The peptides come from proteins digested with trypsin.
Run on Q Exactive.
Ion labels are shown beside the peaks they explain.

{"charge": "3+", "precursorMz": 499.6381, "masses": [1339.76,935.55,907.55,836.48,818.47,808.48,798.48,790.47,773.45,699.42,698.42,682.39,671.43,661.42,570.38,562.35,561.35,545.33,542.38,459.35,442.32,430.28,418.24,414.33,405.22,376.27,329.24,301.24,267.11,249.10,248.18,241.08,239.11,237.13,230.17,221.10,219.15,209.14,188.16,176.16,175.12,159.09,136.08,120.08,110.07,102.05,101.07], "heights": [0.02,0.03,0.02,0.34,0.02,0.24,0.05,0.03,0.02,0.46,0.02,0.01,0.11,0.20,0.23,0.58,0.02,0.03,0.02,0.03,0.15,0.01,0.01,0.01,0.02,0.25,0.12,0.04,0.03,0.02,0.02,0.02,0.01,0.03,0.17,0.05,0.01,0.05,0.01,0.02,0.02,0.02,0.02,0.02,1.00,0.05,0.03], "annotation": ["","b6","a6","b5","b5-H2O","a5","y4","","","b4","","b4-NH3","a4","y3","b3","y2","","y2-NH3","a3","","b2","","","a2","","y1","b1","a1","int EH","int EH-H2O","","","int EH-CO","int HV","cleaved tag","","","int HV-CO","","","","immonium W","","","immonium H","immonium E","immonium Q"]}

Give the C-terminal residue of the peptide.
K, lysine.

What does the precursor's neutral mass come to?
1495.892 Da. Working: subtract the proton mass 1.00728 from the m/z, then multiply by 3.

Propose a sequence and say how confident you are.
[+229.1629]-VIQEHVWK[+229.1629]
Probability correct: 99%

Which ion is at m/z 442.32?
The m/z 442.32 peak is b2, meaning the first 2 residues (VI), charge 1+.